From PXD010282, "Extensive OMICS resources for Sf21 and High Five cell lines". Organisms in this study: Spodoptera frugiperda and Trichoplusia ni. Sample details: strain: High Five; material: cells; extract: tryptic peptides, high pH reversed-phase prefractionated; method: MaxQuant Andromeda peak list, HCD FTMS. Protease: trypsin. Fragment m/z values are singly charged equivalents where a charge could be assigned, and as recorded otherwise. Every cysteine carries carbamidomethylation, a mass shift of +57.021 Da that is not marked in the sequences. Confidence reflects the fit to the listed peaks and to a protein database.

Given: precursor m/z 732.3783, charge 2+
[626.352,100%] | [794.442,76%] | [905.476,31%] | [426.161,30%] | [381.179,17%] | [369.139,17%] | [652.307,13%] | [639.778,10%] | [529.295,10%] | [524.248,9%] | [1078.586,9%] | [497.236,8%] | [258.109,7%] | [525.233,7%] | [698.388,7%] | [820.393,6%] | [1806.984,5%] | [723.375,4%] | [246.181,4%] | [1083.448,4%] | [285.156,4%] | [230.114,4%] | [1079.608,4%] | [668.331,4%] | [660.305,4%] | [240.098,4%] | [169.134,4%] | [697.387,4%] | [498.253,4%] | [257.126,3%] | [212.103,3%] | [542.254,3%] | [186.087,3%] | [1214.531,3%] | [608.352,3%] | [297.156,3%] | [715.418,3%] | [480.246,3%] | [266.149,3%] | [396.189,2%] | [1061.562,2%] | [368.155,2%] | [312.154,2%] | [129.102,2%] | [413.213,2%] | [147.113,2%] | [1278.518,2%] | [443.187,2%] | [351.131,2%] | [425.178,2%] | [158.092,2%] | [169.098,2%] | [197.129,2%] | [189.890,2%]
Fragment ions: y1 +K 147.113, y2 +V 246.181, y5 +PAD 529.295, y6 +P 626.352, y7 +A 697.387, y8 +P 794.442, y11 +GVQ 1078.586, b2 +QE 258.109, b4 +QG 443.187, b5 +V 542.254, y1-H2O 129.102, y9-NH3 905.476, y11-NH3 1061.562, b2-H2O 240.098, b3-H2O 368.155, b3-NH3 369.139, b4-H2O 425.178, b4-NH3 426.161, b5-H2O 524.248, b5-NH3 525.233, b6-H2O 652.307, b8-H2O 820.393, a2 230.114, parent-H2O 2+ 723.375, QG-CO internal 158.092, PA internal 169.098, QG internal 186.087, PAP internal 266.149, QGV internal 285.156, QPA internal 297.156, PPAD internal 381.179, QGVQ internal 413.213, PPADV internal 480.246
Candidate peptides:
* QEQGVQPAPPADVK (prob. 99%)
PTMs: none
Molecular formula: C63H102N18O22
Calculated monoisotopic mass: 1462.7416 Da
Precursor error: +0.3 ppm
Matched intensity: 83%
Cleavages seen: 10 of 13
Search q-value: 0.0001
Protein: Splicing factor Cactin (LOC113505290, A0A7E5WU73)
Measured neutral mass: 1462.742 Da
Order not shown by the fragments: Q1-E2, P10-D12